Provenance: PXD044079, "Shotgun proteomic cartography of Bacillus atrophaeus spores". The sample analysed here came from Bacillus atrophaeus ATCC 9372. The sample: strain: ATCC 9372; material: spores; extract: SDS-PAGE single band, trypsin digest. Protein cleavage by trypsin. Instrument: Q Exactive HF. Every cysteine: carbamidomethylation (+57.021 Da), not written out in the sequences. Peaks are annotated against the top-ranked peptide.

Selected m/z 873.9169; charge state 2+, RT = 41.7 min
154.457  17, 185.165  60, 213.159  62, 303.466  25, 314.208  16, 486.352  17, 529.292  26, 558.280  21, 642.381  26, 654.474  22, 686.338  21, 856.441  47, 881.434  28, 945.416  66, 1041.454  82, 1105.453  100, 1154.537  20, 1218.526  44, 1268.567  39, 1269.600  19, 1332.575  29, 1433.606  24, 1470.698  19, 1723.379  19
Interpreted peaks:
* 185.165 = a2
* 213.159 = b2
* 314.208 = b3
* 529.292 = b5
* 558.280 = y4
* 642.381 = b6
* 686.338 = y5
* 945.416 = y8
* 1041.454 = y9-CH4SO
* 1105.453 = y9
* 1154.537 = y10-CH4SO
* 1218.526 = y10
* 1332.575 = y11
* 1433.606 = y12
Sequences that fit:
* VITTNICGSDQHM(+15.99)VR 99%
Mods: oxidation on M13
Molecular formula: C70H119N23O25S2
Calculated mass: 1745.8189 Da
Explained intensity: 70%
Bonds covered: 8 of 14
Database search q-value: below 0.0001
Protein: Dehydrogenase (BATR1942_18190, A0ABM5M369)
Position in protein: 50-64
Measured neutral mass: 1745.819 Da
Residues the ladder does not order: V1-I2, G8-D10, H12-R15